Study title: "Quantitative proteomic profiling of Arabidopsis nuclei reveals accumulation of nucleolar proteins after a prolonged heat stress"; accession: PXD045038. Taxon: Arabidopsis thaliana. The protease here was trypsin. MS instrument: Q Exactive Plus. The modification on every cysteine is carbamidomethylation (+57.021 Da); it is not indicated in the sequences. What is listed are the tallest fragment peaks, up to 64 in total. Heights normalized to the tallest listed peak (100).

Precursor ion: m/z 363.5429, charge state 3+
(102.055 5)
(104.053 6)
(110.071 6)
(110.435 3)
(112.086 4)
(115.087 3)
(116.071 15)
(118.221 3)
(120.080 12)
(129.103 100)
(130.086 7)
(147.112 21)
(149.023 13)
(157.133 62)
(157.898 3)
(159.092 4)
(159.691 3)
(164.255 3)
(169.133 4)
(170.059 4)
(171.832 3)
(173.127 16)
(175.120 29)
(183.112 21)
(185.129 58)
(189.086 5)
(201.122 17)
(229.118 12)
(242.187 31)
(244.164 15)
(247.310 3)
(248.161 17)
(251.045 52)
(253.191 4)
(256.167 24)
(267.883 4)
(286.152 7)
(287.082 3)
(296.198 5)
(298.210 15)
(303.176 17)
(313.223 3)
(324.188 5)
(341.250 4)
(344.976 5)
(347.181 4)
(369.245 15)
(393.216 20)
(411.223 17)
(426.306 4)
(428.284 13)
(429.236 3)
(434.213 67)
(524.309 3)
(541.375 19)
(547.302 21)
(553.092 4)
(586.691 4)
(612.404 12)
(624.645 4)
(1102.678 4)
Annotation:
ion	m/z
y1+	175.12
y2+	303.18
y3+	434.21
y4+	547.30
b2+	229.12
b4+	429.24
y2-NH3+	286.15
b3-H2O+	324.19
b4-H2O+	411.22
b5-H2O+	524.31
a1+	102.06
a2+	201.12
immonium M	104.05
immonium R-NH3	112.09
Leading candidate: EVISILMQR
Estimated confidence: secure
PTMs: none | Monoisotopic mass: 1087.6060 Da | Cleavages seen: 6 of 8 | Neutral mass: 1087.607 Da | Stretches of unproven order: E1-V2, I3-S4